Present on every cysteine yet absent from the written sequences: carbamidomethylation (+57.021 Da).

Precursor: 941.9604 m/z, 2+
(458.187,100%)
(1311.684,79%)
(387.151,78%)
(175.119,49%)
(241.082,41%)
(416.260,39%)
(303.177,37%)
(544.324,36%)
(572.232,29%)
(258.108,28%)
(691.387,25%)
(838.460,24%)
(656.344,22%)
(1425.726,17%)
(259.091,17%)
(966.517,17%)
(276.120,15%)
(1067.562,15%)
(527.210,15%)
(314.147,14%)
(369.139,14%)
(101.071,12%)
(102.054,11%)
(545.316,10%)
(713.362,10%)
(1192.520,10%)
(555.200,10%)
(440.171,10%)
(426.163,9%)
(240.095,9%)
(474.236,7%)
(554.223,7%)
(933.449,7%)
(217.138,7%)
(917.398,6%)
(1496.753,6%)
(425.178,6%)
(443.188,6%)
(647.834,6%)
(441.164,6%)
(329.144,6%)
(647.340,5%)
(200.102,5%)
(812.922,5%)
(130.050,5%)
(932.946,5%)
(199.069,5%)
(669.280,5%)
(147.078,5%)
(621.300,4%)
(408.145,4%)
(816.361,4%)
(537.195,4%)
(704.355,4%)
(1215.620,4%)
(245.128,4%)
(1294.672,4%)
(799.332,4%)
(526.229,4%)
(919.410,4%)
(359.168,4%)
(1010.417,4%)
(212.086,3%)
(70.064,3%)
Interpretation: (+42.01)-SEQANPFTQFFQLQR, probability 99%
Molecular formula: C85H123N23O26
Calculated monoisotopic mass: 1881.9010 Da
Intensity explained: 90%
Cleavages seen: 14 of 14
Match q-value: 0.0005
Source protein: PHA granule-associated protein PhaP (phaP, I3R9Z2)
Organism: Haloferax mediterranei
Order taken from the database: none
Labelled peaks: 458.187 [b4+] | 1311.684 [y10+] | 387.151 [b3+] | 175.119 [y1+] | 241.082 [b2-H2O+] | 416.260 [y3+] | 303.177 [y2+] | 544.324 [y4+] | 572.232 [b5+] | 258.108 [internal EQ] | 691.387 [y5+] | 838.460 [y6+] | 656.344 [y10++] | 1425.726 [y11+] | 259.091 [b2+] | 966.517 [y7+] | 1067.562 [y8+] | 314.147 [internal QAN] | 369.139 [b3-H2O+] | 101.071 [immonium Q] | 102.054 [a1+] | 713.362 [y11++] | 1192.520 [b10+] | 555.200 [b5-NH3+] | 440.171 [b4-H2O+] | 240.095 [internal EQ-H2O] | 474.236 [internal PFTQ] | 554.223 [b5-H2O+] | 933.449 [precursor-NH3++] | 917.398 [b8+] | 1496.753 [y12+] | 443.188 [internal EQAN] | 647.834 [y10-NH3++] | 441.164 [b4-NH3+] | 329.144 [internal EQA] | 647.340 [y10-H2O++] | 200.102 [internal QA] | 812.922 [y13++] | 130.050 [b1+] | 932.946 [precursor-H2O++] | 669.280 [b6+] | 621.300 [internal PFTQF] | 816.361 [b7+] | 704.355 [y11-H2O++] | 245.128 [internal PF] | 1294.672 [y10-NH3+] | 799.332 [b7-NH3+] | 359.168 [internal NPF] | 70.064 [immonium P]

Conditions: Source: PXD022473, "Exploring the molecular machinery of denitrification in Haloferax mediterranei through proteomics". The sample under study is from Haloferax mediterranei ATCC 33500. The sample: strain: R-4 (ATCC 33500); material: membrane fraction (detergent micelles); genotype: wild type; treatment: anaerobic with 50 mM nitrate (denitrifying); time: 6 days anaerobic incubation; medium: 20% salt water with 0.5% yeast extract; extract: Triton X-100 solubilised membrane proteins; method: reversed-phase peptide LC, positive ESI QTOF, Auto MS/MS. The proteins had been digested by trypsin. Fragmentation was done with CID.